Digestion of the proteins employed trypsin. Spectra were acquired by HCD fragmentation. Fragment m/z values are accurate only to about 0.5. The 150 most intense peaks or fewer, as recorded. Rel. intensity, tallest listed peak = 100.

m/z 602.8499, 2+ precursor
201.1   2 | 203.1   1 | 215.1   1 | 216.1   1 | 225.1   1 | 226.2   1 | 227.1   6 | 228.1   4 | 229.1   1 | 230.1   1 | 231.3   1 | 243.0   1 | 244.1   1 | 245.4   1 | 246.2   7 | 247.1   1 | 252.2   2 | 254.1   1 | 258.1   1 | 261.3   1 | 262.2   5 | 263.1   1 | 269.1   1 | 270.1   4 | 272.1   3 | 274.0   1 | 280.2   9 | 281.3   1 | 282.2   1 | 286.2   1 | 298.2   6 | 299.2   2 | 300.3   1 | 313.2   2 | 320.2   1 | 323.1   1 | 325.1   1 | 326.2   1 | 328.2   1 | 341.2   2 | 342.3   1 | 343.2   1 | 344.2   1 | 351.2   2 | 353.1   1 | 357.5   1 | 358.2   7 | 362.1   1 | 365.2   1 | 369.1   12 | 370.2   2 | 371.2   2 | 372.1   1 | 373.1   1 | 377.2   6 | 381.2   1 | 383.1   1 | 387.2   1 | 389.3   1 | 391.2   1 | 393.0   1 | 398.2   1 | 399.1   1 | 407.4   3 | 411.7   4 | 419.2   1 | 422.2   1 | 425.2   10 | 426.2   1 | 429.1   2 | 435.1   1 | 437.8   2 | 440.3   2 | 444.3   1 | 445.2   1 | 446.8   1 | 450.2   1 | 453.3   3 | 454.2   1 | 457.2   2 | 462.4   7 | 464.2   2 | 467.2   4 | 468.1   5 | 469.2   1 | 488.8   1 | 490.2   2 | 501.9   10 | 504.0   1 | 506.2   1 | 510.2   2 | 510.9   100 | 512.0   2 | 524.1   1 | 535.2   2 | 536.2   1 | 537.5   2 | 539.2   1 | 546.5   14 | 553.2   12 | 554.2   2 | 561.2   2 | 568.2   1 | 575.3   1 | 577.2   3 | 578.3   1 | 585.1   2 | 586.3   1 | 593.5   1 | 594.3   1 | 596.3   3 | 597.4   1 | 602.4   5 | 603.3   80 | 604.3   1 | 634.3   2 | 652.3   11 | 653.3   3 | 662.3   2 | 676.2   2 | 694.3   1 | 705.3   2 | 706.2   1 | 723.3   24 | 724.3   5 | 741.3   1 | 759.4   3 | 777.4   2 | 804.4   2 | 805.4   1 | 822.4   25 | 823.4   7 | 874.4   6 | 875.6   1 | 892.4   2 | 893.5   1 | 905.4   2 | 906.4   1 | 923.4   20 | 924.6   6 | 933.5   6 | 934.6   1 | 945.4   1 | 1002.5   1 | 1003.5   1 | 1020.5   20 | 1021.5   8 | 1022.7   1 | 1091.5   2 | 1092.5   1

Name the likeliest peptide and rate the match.
IAPTVAVKYDK
Match probability: 0.99

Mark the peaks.
262.2 (y2), 411.7 (y7++), 425.2 (y3), 426.2 (y3 iso1), 501.9 (y9-H2O++), 510.9 (y9++), 546.5 (y10++), 553.2 (y4 or b6), 652.3 (y5 or b7), 723.3 (y6), 724.3 (y6 iso1), 822.4 (y7), 823.4 (y7 iso1), 905.4 (y8-H2O), 906.4 (y8-H2O iso1), 923.4 (y8), 924.6 (y8 iso1), 1020.5 (y9), 1021.5 (y9 iso1), 1091.5 (y10), 1092.5 (y10 iso1)

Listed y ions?
y2, y3, y6, y7, y8, y9 and y10.